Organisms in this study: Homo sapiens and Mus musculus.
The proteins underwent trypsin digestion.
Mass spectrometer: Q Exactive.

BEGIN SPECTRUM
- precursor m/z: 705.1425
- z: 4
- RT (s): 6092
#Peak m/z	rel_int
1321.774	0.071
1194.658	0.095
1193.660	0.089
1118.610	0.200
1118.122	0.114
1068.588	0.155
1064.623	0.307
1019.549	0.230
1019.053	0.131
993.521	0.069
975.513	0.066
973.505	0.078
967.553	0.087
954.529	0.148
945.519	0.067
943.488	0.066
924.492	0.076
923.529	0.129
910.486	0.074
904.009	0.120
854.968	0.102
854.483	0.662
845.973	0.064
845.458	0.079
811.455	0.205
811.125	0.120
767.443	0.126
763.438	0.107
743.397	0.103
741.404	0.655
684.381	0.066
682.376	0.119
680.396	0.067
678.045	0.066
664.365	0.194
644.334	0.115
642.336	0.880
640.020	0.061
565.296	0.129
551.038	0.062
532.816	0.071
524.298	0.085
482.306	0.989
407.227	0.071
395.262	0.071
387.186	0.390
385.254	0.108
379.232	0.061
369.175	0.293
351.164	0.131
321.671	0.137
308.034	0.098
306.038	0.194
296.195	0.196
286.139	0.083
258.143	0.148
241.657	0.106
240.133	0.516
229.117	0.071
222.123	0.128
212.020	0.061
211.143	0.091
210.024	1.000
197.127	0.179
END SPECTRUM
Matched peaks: internal-PV at 197.13; internal-PI at 211.14; internal-VE at 229.12; b_2-H2O at 240.13; y_4^2 at 241.66; b_2 at 258.14; internal-PVV at 296.20; y_5^2 at 321.67; b_3-H2O at 369.18; y_3 at 385.25; b_3 at 387.19; internal-PVVV at 395.26; y_4 at 482.31; y_9-NH3^2 at 524.30; y_9^2 at 532.82; b_5-H2O at 565.30; y_5 at 642.34; b_6-H2O at 664.37; b_6 at 682.38; y_6 at 741.40; b_7-H2O at 763.44; y_21^3 at 811.13; y_21^3 isotope at 811.46; y_14-H2O^2 at 845.46; y_7 at 854.48; y_15^2 at 904.01; b_8 at 910.49; y_16-H2O^2 at 945.52; y_16^2 at 954.53; b_9-H2O at 993.52; y_17^2 at 1019.05; y_17^2 isotope at 1019.55; y_9 at 1064.62; y_18^2 at 1068.59; y_19^2 at 1118.12; y_10 at 1193.66; y_10 isotope at 1194.66; y_11 at 1321.77
Call: EKEPVVVETVEEKKEPILVC[Carbamidomethyl]PPLR [99%]
Calculated monoisotopic mass: 2816.5358 Da
Error: +1.8 ppm
Protein: Large ribosomal subunit protein mL50 (MRPL50, Q8N5N7)
Residues: 33-56
Observed mass: 2816.541 Da
Order not fixed by the main ion series: E1-K2, P4-V5, V10-K13, P16-I17, P22-R24